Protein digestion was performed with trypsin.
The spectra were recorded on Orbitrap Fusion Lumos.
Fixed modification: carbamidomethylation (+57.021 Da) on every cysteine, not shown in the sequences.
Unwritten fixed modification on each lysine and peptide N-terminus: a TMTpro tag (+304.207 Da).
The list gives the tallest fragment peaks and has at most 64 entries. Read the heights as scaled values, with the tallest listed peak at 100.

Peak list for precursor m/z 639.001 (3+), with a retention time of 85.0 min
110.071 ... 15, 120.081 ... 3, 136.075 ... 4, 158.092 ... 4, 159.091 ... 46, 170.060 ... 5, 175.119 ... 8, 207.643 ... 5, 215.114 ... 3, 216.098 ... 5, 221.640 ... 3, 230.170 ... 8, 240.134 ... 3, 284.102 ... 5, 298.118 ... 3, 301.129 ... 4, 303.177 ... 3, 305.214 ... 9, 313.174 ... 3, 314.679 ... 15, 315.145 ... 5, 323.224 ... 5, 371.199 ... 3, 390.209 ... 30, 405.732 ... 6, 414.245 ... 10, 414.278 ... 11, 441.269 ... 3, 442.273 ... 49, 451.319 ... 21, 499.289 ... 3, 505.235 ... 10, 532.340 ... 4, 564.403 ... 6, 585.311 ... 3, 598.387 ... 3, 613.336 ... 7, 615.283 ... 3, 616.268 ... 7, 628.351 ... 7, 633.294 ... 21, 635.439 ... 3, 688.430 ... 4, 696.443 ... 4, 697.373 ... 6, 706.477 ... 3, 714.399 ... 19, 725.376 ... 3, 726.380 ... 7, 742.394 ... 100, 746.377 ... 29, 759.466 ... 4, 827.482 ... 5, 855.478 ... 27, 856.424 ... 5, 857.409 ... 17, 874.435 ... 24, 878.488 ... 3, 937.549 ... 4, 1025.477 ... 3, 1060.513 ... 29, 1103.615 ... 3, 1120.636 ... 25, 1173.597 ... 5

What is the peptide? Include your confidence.
HWNIWQIQDSAGR (99%)

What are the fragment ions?
y(1) 175.119; y(3) 303.177; y(4) 390.209; y(5) 505.235; y(6) 633.294; y(7) 746.377; y(8) 874.435; y(9) 1060.513; y(10) 1173.597; b(1) 442.273; b(1)^2+ 221.640; b(2) 628.351; b(2)^2+ 314.679; b(3) 742.394; b(4) 855.478; b(6)^2+ 585.311; y(1)-NH3 158.092; y(2)-NH3 215.114; y(6)-H2O 615.283; y(6)-NH3 616.268; y(8)-H2O 856.424; y(8)-NH3 857.409; b(8)-NH3^2+ 697.373; a(1) 414.278; a(3) 714.399; a(4) 827.482; internal SAG 216.098; internal WN 301.129; internal WQ 315.145; imm H 110.071; imm W 159.091; tag ion 305.214